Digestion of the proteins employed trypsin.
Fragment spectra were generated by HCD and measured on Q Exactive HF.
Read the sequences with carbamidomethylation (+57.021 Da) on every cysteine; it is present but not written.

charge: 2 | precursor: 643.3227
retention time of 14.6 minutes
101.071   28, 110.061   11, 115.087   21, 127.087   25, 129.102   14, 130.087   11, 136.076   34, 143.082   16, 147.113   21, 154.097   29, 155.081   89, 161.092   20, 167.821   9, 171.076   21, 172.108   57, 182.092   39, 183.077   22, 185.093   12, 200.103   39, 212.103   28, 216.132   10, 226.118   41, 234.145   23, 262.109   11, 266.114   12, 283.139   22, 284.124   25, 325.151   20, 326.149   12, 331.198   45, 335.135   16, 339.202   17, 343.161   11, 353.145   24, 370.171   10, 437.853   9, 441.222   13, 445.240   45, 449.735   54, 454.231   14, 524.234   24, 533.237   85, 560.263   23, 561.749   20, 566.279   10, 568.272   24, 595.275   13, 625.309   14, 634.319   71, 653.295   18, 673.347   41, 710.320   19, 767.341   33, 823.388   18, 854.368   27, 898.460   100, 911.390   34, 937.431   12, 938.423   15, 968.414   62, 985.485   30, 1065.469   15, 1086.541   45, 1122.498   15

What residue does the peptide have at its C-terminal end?
K, lysine.

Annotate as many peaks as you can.
101.071 is a1, 129.102 is y1-H2O, 130.087 is y1-NH3, 147.113 is y1, 172.108 is a2, 182.092 is b2-H2O, 183.077 is b2-NH3, 185.093 is int SP, 200.103 is b2, 212.103 is int NP, 216.132 is y2-H2O, 226.118 is int PQ, 234.145 is y2, 283.139 is b3-H2O, 284.124 is b3-NH3, 331.198 is y3, 339.202 is int PQL, 343.161 is int LDN, 370.171 is b4-H2O, 441.222 is y8-NH3++, 445.240 is y4, 449.735 is y8++, 454.231 is int PQLD, 560.263 is y5, 568.272 is int PQLDN, 595.275 is b6-H2O, 634.319 is prec-H2O++, 673.347 is y6, 823.388 is b8-H2O, 898.460 is y8, 937.431 is b9-H2O, 938.423 is b9-NH3, 985.485 is y9, 1086.541 is y10, 1122.498 is b11-NH3

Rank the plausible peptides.
QATSPQLDNPSK 99%

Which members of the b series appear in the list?
b2.

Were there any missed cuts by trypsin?
The peptide contains none.

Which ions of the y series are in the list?
y1, y2, y3, y4, y5, y6, y8, y9 and y10.

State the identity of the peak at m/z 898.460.
The ion y8 gives the peak at m/z 898.460; it corresponds to the last 8 residues (PQLDNPSK), charge 1+.